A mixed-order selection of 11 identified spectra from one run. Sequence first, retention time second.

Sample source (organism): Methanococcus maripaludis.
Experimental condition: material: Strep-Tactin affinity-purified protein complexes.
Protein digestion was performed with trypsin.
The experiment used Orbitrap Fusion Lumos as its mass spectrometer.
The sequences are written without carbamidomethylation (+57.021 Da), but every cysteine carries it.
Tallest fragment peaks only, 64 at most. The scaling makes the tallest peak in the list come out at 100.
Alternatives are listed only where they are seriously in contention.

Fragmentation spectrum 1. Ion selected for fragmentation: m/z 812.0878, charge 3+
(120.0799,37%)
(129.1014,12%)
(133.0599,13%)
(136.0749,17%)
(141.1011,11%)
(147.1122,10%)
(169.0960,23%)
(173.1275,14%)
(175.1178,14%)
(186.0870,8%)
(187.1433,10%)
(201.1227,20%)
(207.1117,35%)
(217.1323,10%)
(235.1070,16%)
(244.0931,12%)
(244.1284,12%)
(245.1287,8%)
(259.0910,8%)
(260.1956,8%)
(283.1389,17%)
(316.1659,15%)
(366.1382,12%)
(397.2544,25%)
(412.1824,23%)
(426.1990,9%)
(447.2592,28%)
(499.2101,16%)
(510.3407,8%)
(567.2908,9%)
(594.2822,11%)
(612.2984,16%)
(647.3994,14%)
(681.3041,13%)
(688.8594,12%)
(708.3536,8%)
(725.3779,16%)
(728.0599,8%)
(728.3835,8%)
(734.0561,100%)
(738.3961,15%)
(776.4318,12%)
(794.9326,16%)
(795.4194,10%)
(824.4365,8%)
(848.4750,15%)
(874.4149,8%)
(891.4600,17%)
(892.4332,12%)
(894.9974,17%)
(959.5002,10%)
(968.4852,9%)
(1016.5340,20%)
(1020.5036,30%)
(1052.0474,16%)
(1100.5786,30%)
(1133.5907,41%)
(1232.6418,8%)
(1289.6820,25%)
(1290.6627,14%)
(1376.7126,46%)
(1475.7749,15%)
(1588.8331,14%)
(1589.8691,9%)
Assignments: 734.0561 (y20³⁺), 1376.7126 (y12), 1133.5907 (y9), 120.0799 (immonium F), 207.1117 (a2), 1100.5786 (y20²⁺), 1020.5036 (y8), 1289.6820 (y11), 397.2544 (y3), 412.1824 (int PANE), 169.0960 (int PA), 201.1227 (int SI), 1016.5340 (y18²⁺), 283.1389 (int PAN), 894.9974 (y16²⁺), 891.4600 (y7), 1052.0474 (y19²⁺), 235.1070 (b2), 794.9326 (y14²⁺), 499.2101 (int PANES), 612.2984 (int PANESI), 1475.7749 (y13), 738.3961 (y13²⁺), 173.1275 (int SI-CO), 647.3994 (y5), 688.8594 (y12²⁺), 244.0931 (int NE), 244.1284 (int VSG), 129.1014 (y1-H2O), 776.4318 (y6), 141.1011 (int PA-CO), 147.1122 (y1), 567.2908 (y9²⁺), 1232.6418 (y10), 260.1956 (y2), 510.3407 (y4), 186.0870 (int AN)
Rank 1: FSPANESILVSGVLEDEHIHLK (0.99)
Recorded at 75.5 min

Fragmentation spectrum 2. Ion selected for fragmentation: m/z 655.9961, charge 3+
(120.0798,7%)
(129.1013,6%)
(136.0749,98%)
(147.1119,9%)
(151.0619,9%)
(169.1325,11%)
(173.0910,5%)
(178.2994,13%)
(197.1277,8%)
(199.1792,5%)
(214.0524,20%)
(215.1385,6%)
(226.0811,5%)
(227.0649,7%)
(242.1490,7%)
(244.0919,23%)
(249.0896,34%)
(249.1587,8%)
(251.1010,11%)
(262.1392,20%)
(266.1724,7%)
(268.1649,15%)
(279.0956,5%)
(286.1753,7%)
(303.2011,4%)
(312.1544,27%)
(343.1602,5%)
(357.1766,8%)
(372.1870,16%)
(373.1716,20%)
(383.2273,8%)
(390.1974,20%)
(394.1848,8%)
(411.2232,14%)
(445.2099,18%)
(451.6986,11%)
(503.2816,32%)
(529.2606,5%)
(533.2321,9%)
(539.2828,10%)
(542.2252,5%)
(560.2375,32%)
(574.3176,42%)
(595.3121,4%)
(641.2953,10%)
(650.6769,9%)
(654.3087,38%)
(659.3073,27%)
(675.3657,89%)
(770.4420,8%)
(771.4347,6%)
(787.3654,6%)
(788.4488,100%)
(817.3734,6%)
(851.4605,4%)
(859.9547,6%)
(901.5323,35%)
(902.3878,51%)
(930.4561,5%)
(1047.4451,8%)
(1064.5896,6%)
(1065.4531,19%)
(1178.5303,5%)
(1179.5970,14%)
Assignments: 788.4488 (y7), 136.0749 (immonium Y), 675.3657 (y6), 902.3878 (b8), 574.3176 (y5), 654.3087 (int PVDVQD), 901.5323 (y8), 249.0896 (b2), 503.2816 (y4), 560.2375 (b5), 312.1544 (int PVD), 659.3073 (b6), 244.0919 (int QD), 390.1974 (y3), 373.1716 (y3-NH3), 262.1392 (y2), 1065.4531 (b9), 445.2099 (b4), 372.1870 (y3-H2O), 268.1649 (int LTA-H2O), 411.2232 (int PVDV), 169.1325 (int PV-CO), 251.1010 (int DY-CO), 641.2953 (b6-H2O), 539.2828 (int PVDVQ), 147.1119 (y1), 770.4420 (y7-H2O), 357.1766 (int LQD), 197.1277 (int PV), 1047.4451 (b9-H2O), 286.1753 (int LTA), 242.1490 (int LQ), 1064.5896 (y9), 787.3654 (b7), 129.1013 (y1-H2O), 215.1385 (int LT), 343.1602 (int DVQ), 279.0956 (int DY), 173.0910 (int TA), 542.2252 (b5-H2O), 1178.5303 (b10)
Rank 1: TM(+15.99)PVDVQDYILTALQDK (0.99)
Recorded at 81.1 min

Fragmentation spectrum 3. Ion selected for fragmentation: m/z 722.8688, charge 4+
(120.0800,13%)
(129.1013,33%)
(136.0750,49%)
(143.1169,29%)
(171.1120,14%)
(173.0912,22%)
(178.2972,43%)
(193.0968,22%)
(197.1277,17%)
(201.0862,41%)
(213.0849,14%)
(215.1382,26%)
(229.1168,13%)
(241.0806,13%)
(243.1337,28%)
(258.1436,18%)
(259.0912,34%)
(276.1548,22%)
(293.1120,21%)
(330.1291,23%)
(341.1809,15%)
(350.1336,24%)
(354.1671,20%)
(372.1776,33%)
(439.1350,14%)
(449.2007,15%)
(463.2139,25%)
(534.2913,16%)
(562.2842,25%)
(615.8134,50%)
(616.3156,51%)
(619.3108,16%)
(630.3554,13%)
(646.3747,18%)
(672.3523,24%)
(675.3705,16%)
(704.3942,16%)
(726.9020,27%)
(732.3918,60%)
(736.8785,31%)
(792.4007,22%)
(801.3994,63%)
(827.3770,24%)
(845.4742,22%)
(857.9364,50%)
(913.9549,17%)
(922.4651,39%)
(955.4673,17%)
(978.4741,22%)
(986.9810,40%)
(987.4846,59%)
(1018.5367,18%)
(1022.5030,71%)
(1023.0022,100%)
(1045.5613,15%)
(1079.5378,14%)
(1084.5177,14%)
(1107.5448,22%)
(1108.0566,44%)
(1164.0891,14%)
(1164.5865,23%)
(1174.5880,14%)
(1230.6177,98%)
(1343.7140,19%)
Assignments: 1023.0022 (y17²⁺ isotope), 1230.6177 (y10), 1022.5030 (y17²⁺), 801.3994 (y13²⁺), 732.3918 (b7), 987.4846 (y16²⁺ isotope), 616.3156 (y10²⁺ isotope), 615.8134 (y10²⁺), 857.9364 (y14²⁺), 136.0750 (immonium Y), 201.0862 (int AE), 986.9810 (y16²⁺), 922.4651 (y15²⁺), 259.0912 (int EE), 129.1013 (y1-H2O), 372.1776 (int EEI), 736.8785 (y12²⁺), 143.1169 (a2), 243.1337 (int EI), 215.1382 (int EI-CO), 463.2139 (b4), 562.2842 (b5), 672.3523 (y11²⁺), 350.1336 (int GYE), 1164.5865 (y20²⁺ isotope), 330.1291 (int AEE), 845.4742 (b8), 792.4007 (y13-H2O²⁺), 1107.5448 (y19²⁺), 978.4741 (y16-NH3²⁺), 276.1548 (y2), 173.0912 (int AE-CO), 293.1120 (int YE), 354.1671 (int EEI-H2O), 1343.7140 (y11), 646.3747 (y5), 1018.5367 (y8), 258.1436 (y2-H2O), 913.9549 (y15-NH3²⁺), 675.3705 (b6), 704.3942 (a7), 534.2913 (a5), 341.1809 (int PDK), 1045.5613 (b10), 449.2007 (int GYEV), 1164.0891 (y20²⁺), 171.1120 (b2), 213.0849 (int PD), 1174.5880 (b11), 229.1168 (int EV), 241.0806 (int EE-H2O)
Rank 1: LGYEVLGIAEEIEELPDKEDELKEK (0.99)
Recorded at 85.0 min

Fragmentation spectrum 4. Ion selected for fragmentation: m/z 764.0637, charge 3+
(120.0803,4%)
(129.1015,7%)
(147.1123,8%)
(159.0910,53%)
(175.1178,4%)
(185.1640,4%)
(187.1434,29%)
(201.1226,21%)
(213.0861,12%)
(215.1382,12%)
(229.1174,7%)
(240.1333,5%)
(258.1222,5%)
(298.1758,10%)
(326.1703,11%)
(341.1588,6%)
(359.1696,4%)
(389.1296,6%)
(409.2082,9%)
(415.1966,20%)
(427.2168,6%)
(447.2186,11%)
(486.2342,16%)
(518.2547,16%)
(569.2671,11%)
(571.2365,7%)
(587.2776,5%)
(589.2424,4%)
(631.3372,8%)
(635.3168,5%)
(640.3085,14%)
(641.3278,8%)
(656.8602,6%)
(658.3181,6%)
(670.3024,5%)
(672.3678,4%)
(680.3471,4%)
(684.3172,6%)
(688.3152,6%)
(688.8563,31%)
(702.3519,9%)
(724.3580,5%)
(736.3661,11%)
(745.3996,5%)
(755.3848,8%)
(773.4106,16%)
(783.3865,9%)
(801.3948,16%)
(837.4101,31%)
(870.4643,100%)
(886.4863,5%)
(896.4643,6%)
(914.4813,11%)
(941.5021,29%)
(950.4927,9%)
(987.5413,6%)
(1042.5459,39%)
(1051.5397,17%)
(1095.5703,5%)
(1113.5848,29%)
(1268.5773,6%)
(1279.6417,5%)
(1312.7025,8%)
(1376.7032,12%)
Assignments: 837.4101 (y7), 688.8563 (y12²⁺), 187.1434 (a2), 1051.5397 (y9), 801.3948 (b8), 1376.7032 (y12), 215.1382 (b2), 914.4813 (b9), 736.3661 (y6), 326.1703 (int LPD), 950.4927 (y8), 783.3865 (b8-H2O), 147.1123 (y1), 1312.7025 (y12-CH4SO), 129.1015 (y1-H2O), 571.2365 (b6-H2O), 656.8602 (y12-CH4SO²⁺), 896.4643 (b9-H2O), 987.5413 (y9-CH4SO), 684.3172 (b7-H2O), 389.1296 (int TGDD), 427.2168 (int PDLT), 1279.6417 (y11), 635.3168 (y5), 745.3996 (y13²⁺), 886.4863 (a9), 589.2424 (b6), 680.3471 (y12-NH3²⁺), 672.3678 (y6-CH4SO)
Rank 1: ITGDDSIVLPDLTITTNM(+15.99)VQK (0.99)
Probably co-isolated: DLWATAPAAIAGQDK (2+, m/z 764.39): 229.1174 (b2), 415.1966 (b3), 447.2186 (y4), 486.2342 (b4), 518.2547 (y5), 587.2776 (b5), 631.3372 (y6), 658.3181 (b6), 773.4106 (y8), 870.4643 (y9), 941.5021 (y10), 1042.5459 (y11), 1113.5848 (y12)
Recorded at 62.6 min

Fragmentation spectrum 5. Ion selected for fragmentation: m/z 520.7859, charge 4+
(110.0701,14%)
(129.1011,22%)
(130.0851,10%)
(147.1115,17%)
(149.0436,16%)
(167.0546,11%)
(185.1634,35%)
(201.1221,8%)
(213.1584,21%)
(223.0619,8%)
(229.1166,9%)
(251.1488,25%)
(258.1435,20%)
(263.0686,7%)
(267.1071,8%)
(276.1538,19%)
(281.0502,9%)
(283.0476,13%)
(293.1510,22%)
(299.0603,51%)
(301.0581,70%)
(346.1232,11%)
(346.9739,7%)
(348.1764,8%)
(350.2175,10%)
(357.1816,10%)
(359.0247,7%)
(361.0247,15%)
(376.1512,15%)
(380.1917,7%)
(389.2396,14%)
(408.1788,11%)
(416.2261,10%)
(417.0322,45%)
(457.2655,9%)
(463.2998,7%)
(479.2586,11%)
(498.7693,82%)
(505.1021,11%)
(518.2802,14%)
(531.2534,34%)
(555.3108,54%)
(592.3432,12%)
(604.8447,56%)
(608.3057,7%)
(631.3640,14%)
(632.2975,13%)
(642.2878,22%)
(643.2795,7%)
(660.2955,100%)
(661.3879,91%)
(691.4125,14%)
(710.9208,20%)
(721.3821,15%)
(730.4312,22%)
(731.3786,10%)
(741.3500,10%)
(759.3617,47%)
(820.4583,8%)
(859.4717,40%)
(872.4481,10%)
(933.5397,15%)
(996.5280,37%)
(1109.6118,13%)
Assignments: 660.2955 (b5), 661.3879 (y11²⁺), 498.7693 (y8²⁺), 604.8447 (y10²⁺), 555.3108 (y9²⁺), 759.3617 (b6), 859.4717 (y7), 996.5280 (y8), 185.1634 (int VL-CO), 531.2534 (b4), 251.1488 (int LH), 129.1011 (y1-H2O), 642.2878 (b5-H2O), 730.4312 (y6), 213.1584 (int VL), 710.9208 (y12²⁺), 258.1435 (y2-H2O), 276.1538 (y2), 147.1115 (y1), 631.3640 (y5), 110.0701 (immonium H), 518.2802 (y4), 389.2396 (y3), 1109.6118 (y9), 632.2975 (a5), 479.2586 (int VLHE), 346.1232 (int TDE), 872.4481 (b7), 416.2261 (b3), 130.0851 (y1-NH3), 741.3500 (b6-H2O), 350.2175 (int VLH), 229.1166 (int EV), 267.1071 (int HE), 201.1221 (int EV-CO), 463.2998 (int LVLH), 380.1917 (int LHE)
Rank 1: KWTDEVLVLHEVLEIEK (0.99)
Recorded at 84.2 min

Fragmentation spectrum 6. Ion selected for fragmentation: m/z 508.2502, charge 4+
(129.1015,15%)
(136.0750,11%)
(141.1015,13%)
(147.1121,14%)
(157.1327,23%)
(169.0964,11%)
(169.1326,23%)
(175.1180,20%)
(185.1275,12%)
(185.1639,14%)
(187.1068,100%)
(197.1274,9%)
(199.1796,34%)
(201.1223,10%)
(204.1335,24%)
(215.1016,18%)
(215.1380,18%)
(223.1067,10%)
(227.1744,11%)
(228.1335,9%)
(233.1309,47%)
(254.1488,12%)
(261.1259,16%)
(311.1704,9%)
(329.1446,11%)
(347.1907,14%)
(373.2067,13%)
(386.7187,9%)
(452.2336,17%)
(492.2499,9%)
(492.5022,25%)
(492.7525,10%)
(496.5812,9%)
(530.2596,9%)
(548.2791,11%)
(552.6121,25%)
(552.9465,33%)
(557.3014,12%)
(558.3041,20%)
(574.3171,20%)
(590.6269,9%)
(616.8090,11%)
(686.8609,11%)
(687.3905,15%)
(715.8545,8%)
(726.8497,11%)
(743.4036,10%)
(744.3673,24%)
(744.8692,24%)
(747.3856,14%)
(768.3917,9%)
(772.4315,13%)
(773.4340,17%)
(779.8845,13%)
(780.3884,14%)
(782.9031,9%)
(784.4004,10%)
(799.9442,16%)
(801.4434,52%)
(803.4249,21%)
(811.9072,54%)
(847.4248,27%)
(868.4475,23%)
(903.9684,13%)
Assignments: 187.1068 (y2-NH3), 233.1309 (a2), 552.9465 (y16³⁺ isotope), 552.6121 (y16³⁺), 744.8692 (y14²⁺ isotope), 744.3673 (y14²⁺), 204.1335 (y2), 261.1259 (b2), 129.1015 (y1-H2O), 147.1121 (y1), 780.3884 (y15²⁺ isotope), 779.8845 (y15²⁺), 772.4315 (y7), 616.8090 (y11²⁺), 548.2791 (y10²⁺), 496.5812 (y14³⁺), 197.1274 (b2-CH4SO), 386.7187 (y7²⁺), 492.2499 (p-CH4SO⁴⁺), 311.1704 (b3-CH4SO), 590.6269 (y17³⁺), 715.8545 (y13²⁺)
Rank 1: M(+15.99)INPAGPTHGHEIRPSDGK (0.99)
Recorded at 49.8 min

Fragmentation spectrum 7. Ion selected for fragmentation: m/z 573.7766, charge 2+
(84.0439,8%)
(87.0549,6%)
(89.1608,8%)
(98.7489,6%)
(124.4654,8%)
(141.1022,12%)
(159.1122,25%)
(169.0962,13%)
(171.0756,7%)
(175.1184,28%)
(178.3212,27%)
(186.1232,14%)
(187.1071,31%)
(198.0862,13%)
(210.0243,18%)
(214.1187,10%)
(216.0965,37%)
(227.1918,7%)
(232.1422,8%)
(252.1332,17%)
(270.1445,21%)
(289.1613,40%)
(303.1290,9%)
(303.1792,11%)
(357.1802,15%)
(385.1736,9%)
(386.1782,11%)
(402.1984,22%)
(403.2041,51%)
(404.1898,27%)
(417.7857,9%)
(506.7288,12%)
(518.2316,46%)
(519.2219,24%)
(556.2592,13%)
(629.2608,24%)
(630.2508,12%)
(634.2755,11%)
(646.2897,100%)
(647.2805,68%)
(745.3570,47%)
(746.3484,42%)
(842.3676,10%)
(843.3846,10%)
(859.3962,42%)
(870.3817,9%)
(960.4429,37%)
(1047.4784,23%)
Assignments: 646.2897 (y6), 403.2041 (y4), 745.3570 (y7), 518.2316 (y5), 859.3962 (y8), 289.1613 (y3), 216.0965 (int TN), 960.4429 (y9), 187.1071 (b2), 175.1184 (y1), 159.1122 (a2), 629.2608 (y6-NH3), 1047.4784 (y10), 402.1984 (b4), 270.1445 (b3-H2O), 186.1232 (int NV-CO), 169.0962 (b2-H2O), 198.0862 (int TN-H2O), 386.1782 (y4-NH3), 214.1187 (int NV), 842.3676 (y8-NH3), 385.1736 (b4-NH3), 303.1290 (int STN), 232.1422 (y2), 84.0439 (immonium Q-NH3), 87.0549 (immonium N)
Rank 1: VSTNVQDNGGR (0.99)
Recorded at 24.9 min

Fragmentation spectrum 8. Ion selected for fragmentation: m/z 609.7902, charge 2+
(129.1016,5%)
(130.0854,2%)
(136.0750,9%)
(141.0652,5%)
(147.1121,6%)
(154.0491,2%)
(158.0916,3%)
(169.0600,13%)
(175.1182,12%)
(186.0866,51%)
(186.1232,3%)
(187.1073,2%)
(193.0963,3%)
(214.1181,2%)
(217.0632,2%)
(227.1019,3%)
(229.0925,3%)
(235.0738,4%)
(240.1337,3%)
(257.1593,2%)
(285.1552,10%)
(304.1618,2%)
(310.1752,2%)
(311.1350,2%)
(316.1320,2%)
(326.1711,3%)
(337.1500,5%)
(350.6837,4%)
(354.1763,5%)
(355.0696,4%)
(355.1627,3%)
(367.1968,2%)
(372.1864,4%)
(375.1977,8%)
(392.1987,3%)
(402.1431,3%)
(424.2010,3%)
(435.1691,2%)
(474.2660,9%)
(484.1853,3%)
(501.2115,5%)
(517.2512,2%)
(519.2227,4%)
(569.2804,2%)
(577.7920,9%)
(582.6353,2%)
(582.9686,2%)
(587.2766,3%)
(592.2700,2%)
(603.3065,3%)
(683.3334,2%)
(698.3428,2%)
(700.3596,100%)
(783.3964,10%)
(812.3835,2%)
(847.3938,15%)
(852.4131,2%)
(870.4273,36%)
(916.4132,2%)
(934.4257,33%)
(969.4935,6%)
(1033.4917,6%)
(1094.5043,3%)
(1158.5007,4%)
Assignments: 700.3596 (y6), 186.0866 (b2), 870.4273 (y8-CH4SO), 934.4257 (y8), 847.3938 (y7), 169.0600 (b2-NH3), 175.1182 (y1), 285.1552 (b3), 783.3964 (y7-CH4SO), 577.7920 (p-CH4SO²⁺), 474.2660 (y4), 375.1977 (y3), 969.4935 (y9-CH4SO), 1033.4917 (y9), 354.1763 (b4-H2O), 501.2115 (b5-H2O), 372.1864 (b4), 235.0738 (int SM(+15.99)), 350.6837 (y6²⁺), 519.2227 (b5), 186.1232 (int NV-CO), 326.1711 (int PEV), 227.1019 (int PE), 158.0916 (a2), 355.1627 (b4-NH3), 424.2010 (y7²⁺), 392.1987 (y7-CH4SO²⁺), 603.3065 (y5), 304.1618 (y2), 683.3334 (y6-NH3), 187.1073 (int VS), 217.0632 (int SM(+15.99)-H2O), 916.4132 (y8-H2O), 517.2512 (y9²⁺), 214.1181 (int NV), 257.1593 (a3)
Rank 1: ANVSM(+15.99)PEVAER (0.99)
Recorded at 28.6 min

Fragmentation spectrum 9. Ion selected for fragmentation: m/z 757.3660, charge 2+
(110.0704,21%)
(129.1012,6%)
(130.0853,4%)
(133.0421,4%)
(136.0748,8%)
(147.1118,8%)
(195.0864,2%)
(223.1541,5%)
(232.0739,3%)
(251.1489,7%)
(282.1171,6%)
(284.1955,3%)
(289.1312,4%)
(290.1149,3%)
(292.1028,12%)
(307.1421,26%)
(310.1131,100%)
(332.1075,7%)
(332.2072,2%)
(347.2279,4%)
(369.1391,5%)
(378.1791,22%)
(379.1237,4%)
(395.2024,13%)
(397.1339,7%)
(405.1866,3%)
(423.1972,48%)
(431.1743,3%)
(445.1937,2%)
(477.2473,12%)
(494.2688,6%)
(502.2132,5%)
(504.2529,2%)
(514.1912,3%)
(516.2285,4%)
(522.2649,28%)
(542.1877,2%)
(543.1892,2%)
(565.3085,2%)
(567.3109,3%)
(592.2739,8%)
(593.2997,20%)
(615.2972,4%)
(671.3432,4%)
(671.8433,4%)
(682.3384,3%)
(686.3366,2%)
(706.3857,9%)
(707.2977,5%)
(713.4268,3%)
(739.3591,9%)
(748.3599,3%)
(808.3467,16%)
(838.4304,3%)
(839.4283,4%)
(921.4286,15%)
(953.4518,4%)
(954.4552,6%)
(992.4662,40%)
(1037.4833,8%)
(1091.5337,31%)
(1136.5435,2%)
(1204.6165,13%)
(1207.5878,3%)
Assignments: 310.1131 (b3), 423.1972 (b4), 992.4662 (y9), 1091.5337 (y10), 522.2649 (b5), 307.1421 (y2), 378.1791 (y3), 110.0704 (immonium H), 593.2997 (b6), 808.3467 (y7), 921.4286 (y8), 395.2024 (a4), 1204.6165 (y11), 477.2473 (y4), 292.1028 (b3-H2O), 706.3857 (b7), 147.1118 (y1), 1037.4833 (b10), 592.2739 (y5), 332.1075 (int TDD), 251.1489 (int HL), 494.2688 (a5), 282.1171 (a3), 129.1012 (y1-H2O), 223.1541 (int HL-CO), 707.2977 (y6), 671.8433 (y12²⁺ isotope), 671.3432 (y12²⁺), 130.0853 (y1-NH3), 289.1312 (y2-H2O), 133.0421 (immonium C(cam)), 748.3599 (p-H2O²⁺), 284.1955 (int LVA), 1207.5878 (b12), 405.1866 (b4-H2O), 290.1149 (y2-NH3), 431.1743 (int TDDV), 232.0739 (int AC), 1136.5435 (b11), 565.3085 (a6), 195.0864 (int GH), 445.1937 (int ITDD), 504.2529 (b5-H2O)
Rank 1: DGHLVAITDDVACK (0.99)
Recorded at 43.5 min

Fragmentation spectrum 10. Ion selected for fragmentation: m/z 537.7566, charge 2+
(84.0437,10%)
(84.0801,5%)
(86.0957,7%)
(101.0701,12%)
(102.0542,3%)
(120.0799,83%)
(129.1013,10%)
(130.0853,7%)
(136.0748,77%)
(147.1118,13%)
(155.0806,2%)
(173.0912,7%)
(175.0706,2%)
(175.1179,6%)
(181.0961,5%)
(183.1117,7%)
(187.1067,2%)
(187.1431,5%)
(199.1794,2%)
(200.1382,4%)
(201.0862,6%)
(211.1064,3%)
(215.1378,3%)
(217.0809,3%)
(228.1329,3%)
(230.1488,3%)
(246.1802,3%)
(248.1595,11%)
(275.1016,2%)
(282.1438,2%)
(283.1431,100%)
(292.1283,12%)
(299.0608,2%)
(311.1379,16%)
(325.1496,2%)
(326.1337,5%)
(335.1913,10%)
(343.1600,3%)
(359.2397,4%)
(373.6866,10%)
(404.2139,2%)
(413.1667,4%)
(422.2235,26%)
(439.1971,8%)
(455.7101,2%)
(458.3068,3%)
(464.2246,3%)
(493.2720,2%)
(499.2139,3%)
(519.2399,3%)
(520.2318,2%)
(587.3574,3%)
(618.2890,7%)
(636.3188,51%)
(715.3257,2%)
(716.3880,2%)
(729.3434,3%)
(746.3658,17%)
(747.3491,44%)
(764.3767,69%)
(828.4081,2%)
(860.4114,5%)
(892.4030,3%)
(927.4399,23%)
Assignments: 283.1431 (a2), 120.0799 (immonium F), 136.0748 (immonium Y), 764.3767 (y7), 636.3188 (y6), 747.3491 (y7-NH3), 422.2235 (y4), 927.4399 (y8), 746.3658 (y7-H2O), 311.1379 (b2), 147.1118 (y1), 292.1283 (int YQ), 101.0701 (immonium Q), 248.1595 (y2), 373.6866 (y7-H2O²⁺), 84.0437 (immonium Q-NH3), 129.1013 (y1-H2O), 335.1913 (y3), 439.1971 (b3), 130.0853 (y1-NH3), 84.0801 (immonium K-NH3), 200.1382 (int QV-CO), 230.1488 (y2-H2O), 519.2399 (y5-H2O), 464.2246 (y8²⁺), 228.1329 (int QV), 343.1600 (int QVD), 455.7101 (y8-NH3²⁺), 404.2139 (y4-H2O), 175.0706 (int SS)
Rank 1: FYQVDSSTK (0.99)
Recorded at 31.1 min

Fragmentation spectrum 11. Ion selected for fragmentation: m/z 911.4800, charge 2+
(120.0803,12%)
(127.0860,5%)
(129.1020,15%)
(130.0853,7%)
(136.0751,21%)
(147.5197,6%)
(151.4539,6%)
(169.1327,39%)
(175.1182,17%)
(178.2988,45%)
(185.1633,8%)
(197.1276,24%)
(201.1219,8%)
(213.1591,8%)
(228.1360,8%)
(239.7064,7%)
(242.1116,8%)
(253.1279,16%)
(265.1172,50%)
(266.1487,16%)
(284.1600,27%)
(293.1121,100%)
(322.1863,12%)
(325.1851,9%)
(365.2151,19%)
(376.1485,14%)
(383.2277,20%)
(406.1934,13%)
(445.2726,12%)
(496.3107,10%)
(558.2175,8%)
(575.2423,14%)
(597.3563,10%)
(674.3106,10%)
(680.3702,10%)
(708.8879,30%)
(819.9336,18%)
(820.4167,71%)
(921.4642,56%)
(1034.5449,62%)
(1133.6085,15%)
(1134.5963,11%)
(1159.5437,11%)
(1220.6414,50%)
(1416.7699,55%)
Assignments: 293.1121 (b2), 820.4167 (y7), 1034.5449 (y9), 921.4642 (y8), 1416.7699 (y13), 1220.6414 (y11), 265.1172 (a2), 169.1327 (int PV-CO), 708.8879 (y13²⁺), 284.1600 (int PVS), 197.1276 (int PV), 136.0751 (immonium Y), 383.2277 (int PVSV), 266.1487 (int PVS-H2O), 1133.6085 (y10), 129.1020 (y1-H2O), 575.2423 (int PYDAQ), 376.1485 (int PYD), 406.1934 (b3), 445.2726 (y4), 674.3106 (int PYDAQV), 597.3563 (int PVSVIT), 496.3107 (int PVSVI), 213.1591 (int VI), 185.1633 (int VI-CO), 130.0853 (y1-NH3)
Rank 1: YEIPVSVITPYDAQVK (0.99)
Recorded at 63.8 min